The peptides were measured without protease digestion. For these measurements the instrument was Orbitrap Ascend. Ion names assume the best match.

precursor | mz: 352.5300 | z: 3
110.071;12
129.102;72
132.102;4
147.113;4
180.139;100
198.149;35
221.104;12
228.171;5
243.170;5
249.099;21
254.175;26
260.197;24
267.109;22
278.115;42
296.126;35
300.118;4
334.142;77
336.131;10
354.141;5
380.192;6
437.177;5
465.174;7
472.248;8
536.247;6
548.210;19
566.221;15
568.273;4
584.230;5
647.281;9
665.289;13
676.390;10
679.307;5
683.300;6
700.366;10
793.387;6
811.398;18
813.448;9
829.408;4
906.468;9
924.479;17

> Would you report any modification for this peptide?
No, there is none to report.

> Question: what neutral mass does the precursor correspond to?
1054.568 Da, obtained as 3 × (m/z − 1.00728).

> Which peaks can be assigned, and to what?
132.102 [y1], 260.197 [y2], 180.139 [y3^2], 676.390 [y6], 813.448 [y7], 380.192 [b3], 924.479 [b8], 243.170 [y2-17], 679.307 [b6-18], 906.468 [b8-18], 336.131 [EHS-18 internal], 354.141 [EHS internal], 110.071 [imm(H)]

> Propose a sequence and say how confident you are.
* LEHSETVKI - fairly high, 95%

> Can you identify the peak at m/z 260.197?
m/z 260.197 corresponds to y2, i.e. the last 2 residues (KI), charge 1+.

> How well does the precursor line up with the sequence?
Error in ppm: +2.2 (calculated m/z 352.5292).

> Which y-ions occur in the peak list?
y1, y2, y3, y6 and y7.